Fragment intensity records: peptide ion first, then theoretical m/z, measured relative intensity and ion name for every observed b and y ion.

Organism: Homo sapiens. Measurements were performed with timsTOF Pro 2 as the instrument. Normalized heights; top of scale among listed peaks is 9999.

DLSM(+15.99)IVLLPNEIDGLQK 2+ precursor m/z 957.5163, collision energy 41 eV
> 445.277[5200] y4
> 463.186[3315] b4
> 560.304[3542] y5
> 576.270[7026] b5
> 673.388[1600] y6
> 675.338[4113] b6
> 788.422[5483] b7
> 802.430[1142] y7
> 901.506[4113] b8
> 916.473[2342] y8
> 1013.526[9999] y9
> 1126.610[4172] y10
> 1239.694[629] y11
> 1338.763[3999] y12
> 1451.847[629] y13

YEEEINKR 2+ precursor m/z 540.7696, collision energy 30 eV
> 293.113[2384] b2
> 303.214[975] y2
> 417.257[630] y3
> 422.156[1319] b3
> 530.341[2248] y4
> 551.198[615] b4
> 659.383[4152] y5
> 664.282[1064] b5
> 778.325[1454] b6
> 788.426[9999] y6
> 906.420[585] b7
> 917.469[3178] y7

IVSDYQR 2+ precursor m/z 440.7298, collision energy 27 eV
> 303.178[1880] y2
> 466.241[1854] y3
> 581.268[1780] y4
> 668.300[9999] y5
> 767.368[2330] y6

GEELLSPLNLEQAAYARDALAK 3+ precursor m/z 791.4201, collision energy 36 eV
> 316.114[3962] b3
> 429.198[5092] b4
> 542.282[3491] b5
> 744.436[2358] y7
> 767.405[6791] y14(2+)
> 823.947[9999] y15(2+)
> 872.473[4812] y16(2+)
> 907.500[6225] y8
> 915.989[6982] y17(2+)
> 972.531[1321] y18(2+)
> 978.537[3774] y9
> 1029.073[5000] y19(2+)
> 1049.574[4528] y10
> 1093.594[4433] y20(2+)